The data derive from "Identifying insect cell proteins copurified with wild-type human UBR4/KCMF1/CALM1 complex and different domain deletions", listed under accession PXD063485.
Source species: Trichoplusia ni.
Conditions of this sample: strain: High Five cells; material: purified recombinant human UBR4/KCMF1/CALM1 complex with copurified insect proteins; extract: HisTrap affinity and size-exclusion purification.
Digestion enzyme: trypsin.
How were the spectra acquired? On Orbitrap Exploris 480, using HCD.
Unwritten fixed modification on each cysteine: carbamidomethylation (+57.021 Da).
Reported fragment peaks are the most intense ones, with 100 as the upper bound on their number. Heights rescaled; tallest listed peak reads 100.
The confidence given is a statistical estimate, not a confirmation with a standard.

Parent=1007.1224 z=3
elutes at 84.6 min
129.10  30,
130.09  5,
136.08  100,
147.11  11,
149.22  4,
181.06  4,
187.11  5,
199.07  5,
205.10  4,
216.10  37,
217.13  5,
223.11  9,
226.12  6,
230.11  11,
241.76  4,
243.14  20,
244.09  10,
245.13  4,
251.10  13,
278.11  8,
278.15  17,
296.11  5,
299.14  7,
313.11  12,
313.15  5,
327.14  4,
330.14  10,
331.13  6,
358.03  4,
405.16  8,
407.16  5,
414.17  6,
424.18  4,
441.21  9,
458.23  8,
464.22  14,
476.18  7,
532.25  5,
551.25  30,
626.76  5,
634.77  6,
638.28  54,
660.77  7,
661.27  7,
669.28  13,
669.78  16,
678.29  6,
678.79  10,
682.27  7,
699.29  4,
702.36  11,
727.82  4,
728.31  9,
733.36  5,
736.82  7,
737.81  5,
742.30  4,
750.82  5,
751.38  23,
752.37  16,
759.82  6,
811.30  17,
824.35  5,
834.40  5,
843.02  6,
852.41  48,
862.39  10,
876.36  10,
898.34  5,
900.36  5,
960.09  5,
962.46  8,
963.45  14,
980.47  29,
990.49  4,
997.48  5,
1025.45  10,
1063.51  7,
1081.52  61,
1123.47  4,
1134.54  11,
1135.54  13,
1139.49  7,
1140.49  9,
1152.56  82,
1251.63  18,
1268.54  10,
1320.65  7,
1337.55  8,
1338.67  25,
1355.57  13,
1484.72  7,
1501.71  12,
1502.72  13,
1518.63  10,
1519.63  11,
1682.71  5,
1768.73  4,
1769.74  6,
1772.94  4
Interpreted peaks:
- 147.11: y1 +K
- 278.15: y2 +M
- 464.22: y4 +GE
- 551.25: y5 +S
- 638.28: y6 +S
- 852.41: y8 +TL
- 980.47: y9 +Q
- 1081.52: y10 +T
- 1152.56: y11 +A
- 1251.63: y12 +V
- 1338.67: y13 +S
- 1501.71: y14 +Y
- 216.10: b2 +SQ
- 330.14: b3 +N
- 458.23: b4 +K
- 702.36: b6 +PF
- 862.39: b7 +C
- 1025.45: b8 +Y
- 1139.49: b9 +N
- 1268.54: b10 +E
- 634.77: b10++
- 1355.57: b11 +S
- 678.29: b11++
- 1518.63: b12 +Y
- 759.82: b12++
- 1768.73: b14 +YS
- 129.10: y1-H2O
- 130.09: y1-NH3
- 733.36: y7-H2O
- 834.40: y8-H2O
- 962.46: y9-H2O
- 963.45: y9-NH3
- 1063.51: y10-H2O
- 532.25: y10-H2O++
- 1134.54: y11-H2O
- 1135.54: y11-NH3
- 1320.65: y13-H2O
- 199.07: b2-NH3
- 313.11: b3-NH3
- 441.21: b4-NH3
- 1337.55: b11-H2O
- 669.28: b11-H2O++
- 669.78: b11-NH3++
- 750.82: b12-H2O++
- 876.36: b14-NH3++
- 187.11: internal-SV
- 217.13: internal-PF-CO
- 223.11: internal-SY-CO
- 230.11: internal-TQ
- 243.14: internal-NK
- 244.09: internal-NE
- 245.13: internal-PF
- 251.10: internal-SY
- 278.11: internal-YN
- 299.14: internal-YY-CO
- 327.14: internal-YY
- 331.13: internal-NES
- 405.16: internal-PFC
- 407.16: internal-YNE
- 414.17: internal-SYY
- 682.27: internal-PFCYN
- 811.30: internal-PFCYNE
- 136.08: imm(Y)
- 678.79: b11++ M+1
- 1140.49: b9 M+1
- 1502.72: y14 M+1
- 1519.63: b12 M+1
- 1769.74: b14 M+1
What it could be:
1. SQNKPFCYNESYYSVATQTLSSGEMK	0.99
PTMs: only the fixed ones; Share of listed intensity explained: 84%; Bonds covered: 21 of 25; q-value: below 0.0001